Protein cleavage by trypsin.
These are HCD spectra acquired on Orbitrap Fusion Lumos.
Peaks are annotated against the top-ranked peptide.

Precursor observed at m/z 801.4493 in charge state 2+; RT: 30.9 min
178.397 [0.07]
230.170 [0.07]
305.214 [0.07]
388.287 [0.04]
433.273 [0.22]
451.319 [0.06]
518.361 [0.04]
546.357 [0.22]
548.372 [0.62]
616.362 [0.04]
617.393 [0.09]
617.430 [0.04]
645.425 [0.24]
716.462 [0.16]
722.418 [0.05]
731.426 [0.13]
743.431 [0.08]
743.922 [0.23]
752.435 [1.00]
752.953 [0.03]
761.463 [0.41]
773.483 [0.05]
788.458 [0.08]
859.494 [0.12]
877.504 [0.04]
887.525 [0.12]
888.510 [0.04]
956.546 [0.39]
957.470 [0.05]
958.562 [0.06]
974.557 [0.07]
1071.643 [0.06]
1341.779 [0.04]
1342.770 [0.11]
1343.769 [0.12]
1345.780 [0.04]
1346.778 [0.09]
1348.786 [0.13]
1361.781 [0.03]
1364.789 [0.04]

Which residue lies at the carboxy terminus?
K, lysine.

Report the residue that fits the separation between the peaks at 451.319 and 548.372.
Observed difference: 97.053. Matching residue: proline (P). Residue mass: 97.053.

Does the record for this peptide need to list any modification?
Yes; a TMTpro tag on the N-terminus, phosphorylation on S7 and a TMTpro tag on K9.

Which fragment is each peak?
y1 451.319; y2 548.372; y6 957.470; b1 433.273; b2 546.357; b3 645.425; b4 716.462; b5 773.483; b6 887.525; y3-H3PO4 617.393; y5-H3PO4 788.458; y6-H3PO4 859.494; y7-H3PO4 958.562; y8-H3PO4 1071.643; b7-H3PO4 956.546; a2 518.361; a3 617.430; intact tag 305.214

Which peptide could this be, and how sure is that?
[+304.2071]-QLVAGNS[+79.9663]PK[+304.2071]
Probability: 0.99

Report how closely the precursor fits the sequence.
Calculated m/z: 801.4490; error: +0.3 ppm.